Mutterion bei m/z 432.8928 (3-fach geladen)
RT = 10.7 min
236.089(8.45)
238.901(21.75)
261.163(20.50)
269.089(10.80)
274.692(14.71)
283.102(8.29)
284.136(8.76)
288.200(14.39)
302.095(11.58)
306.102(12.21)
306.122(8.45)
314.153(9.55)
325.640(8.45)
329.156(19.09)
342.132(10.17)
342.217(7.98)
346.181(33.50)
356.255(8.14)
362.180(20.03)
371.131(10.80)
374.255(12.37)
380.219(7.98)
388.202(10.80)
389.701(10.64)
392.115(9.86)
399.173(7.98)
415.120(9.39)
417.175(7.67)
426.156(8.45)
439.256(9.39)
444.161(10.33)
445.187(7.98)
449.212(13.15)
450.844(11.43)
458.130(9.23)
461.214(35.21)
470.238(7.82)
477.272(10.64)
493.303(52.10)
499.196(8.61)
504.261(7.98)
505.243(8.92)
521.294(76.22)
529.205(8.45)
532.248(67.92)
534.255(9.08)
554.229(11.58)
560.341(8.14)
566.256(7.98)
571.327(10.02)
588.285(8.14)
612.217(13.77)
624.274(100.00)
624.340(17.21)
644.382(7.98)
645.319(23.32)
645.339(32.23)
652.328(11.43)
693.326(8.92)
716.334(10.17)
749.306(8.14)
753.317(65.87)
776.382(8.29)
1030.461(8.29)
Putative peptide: IRNHMLGENGR
Match probability: 90%
Precursor mass error: +3.8 ppm | Backbone bonds with an ion: 4 of 10 | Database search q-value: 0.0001 | Organism: Brucella abortus | Observed mass: 1295.657 Da | Residues whose order the peaks leave open: I1-H4, G7-E8, N9-R11
Annotated peaks: 521.294 = b4, 532.248 = y5, 493.303 = a4, 346.181 = y3, 645.339 = y6, 329.156 = y3-NH3, 624.340 = a5, 652.328 = b5, 505.243 = y9-H2O 2+, 776.382 = y7, 504.261 = b4-NH3

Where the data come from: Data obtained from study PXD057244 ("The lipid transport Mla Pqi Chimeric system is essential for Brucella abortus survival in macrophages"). Sample species: Brucella abortus. Experimental condition: material: cell lysate; extract: Strep-tag affinity pull-down of MpcA (MagStrep XT beads). The peptides come from proteins digested with trypsin. Instrument for these spectra: timsTOF Pro.